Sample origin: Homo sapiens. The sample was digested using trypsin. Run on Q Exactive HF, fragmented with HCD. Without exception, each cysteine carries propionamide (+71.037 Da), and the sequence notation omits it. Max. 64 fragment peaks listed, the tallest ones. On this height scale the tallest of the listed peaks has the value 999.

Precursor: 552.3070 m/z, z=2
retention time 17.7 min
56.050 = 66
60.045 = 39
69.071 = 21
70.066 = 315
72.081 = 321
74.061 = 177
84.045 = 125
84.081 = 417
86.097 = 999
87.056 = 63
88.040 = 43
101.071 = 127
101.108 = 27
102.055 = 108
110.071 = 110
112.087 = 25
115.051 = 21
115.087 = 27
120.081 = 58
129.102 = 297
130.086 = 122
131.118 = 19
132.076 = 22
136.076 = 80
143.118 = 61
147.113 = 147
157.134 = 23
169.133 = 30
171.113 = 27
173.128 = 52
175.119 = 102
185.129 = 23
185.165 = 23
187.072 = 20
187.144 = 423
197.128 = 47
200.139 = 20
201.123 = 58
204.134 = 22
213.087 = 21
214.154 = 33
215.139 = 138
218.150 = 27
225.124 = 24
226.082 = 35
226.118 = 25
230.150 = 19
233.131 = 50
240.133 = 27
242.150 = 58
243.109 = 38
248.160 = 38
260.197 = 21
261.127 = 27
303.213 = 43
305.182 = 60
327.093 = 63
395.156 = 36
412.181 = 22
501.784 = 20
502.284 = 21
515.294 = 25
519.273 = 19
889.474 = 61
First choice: TLADRLEGTK
Confidence in the match: 99%
Modifications: none; Calculated monoisotopic mass: 1102.5982 Da; Precursor mass error: +1.1 ppm; Intensity explained: 59%; Bond coverage: 5 of 9; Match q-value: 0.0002; From protein: Ribosomal oxygenase 2 (RIOX2, Q8IUF8); Location: 314-323; Taxon: Homo sapiens; Order not fixed by the main ion series: A3-E7
Ion assignments:
56.050 = 66 = ?
60.045 = 39 = ?
69.071 = 21 = ?
70.066 = 315 = ?
72.081 = 321 = ?
74.061 = 177 = a1
84.045 = 125 = Imm-E-H2O
84.081 = 417 = Imm-K-NH3
86.097 = 999 = Imm-L/I
87.056 = 63 = ?
88.040 = 43 = Imm-D
101.071 = 127 = ?
101.108 = 27 = Imm-K
102.055 = 108 = Imm-E
110.071 = 110 = ?
112.087 = 25 = Imm-R-NH3
115.051 = 21 = ?
115.087 = 27 = ?
120.081 = 58 = ?
129.102 = 297 = y1-H2O
130.086 = 122 = y1-NH3
131.118 = 19 = ?
132.076 = 22 = ?
136.076 = 80 = ?
143.118 = 61 = ?
147.113 = 147 = y1
157.134 = 23 = ?
169.133 = 30 = ?
171.113 = 27 = ?
173.128 = 52 = ?
175.119 = 102 = ?
185.129 = 23 = ?
185.165 = 23 = ?
187.072 = 20 = ?
187.144 = 423 = a2
197.128 = 47 = b2-H2O
200.139 = 20 = ?
201.123 = 58 = ?
204.134 = 22 = ?
213.087 = 21 = ?
214.154 = 33 = ?
215.139 = 138 = b2
218.150 = 27 = ?
225.124 = 24 = ?
226.082 = 35 = ?
226.118 = 25 = ?
230.150 = 19 = y2-H2O
233.131 = 50 = ?
240.133 = 27 = ?
242.150 = 58 = ?
243.109 = 38 = ?
248.160 = 38 = y2
260.197 = 21 = ?
261.127 = 27 = ?
303.213 = 43 = ?
305.182 = 60 = y3
327.093 = 63 = ?
395.156 = 36 = ?
412.181 = 22 = ?
501.784 = 20 = y9^2+
502.284 = 21 = y9^2+ M+1
515.294 = 25 = ?
519.273 = 19 = ?
889.474 = 61 = y8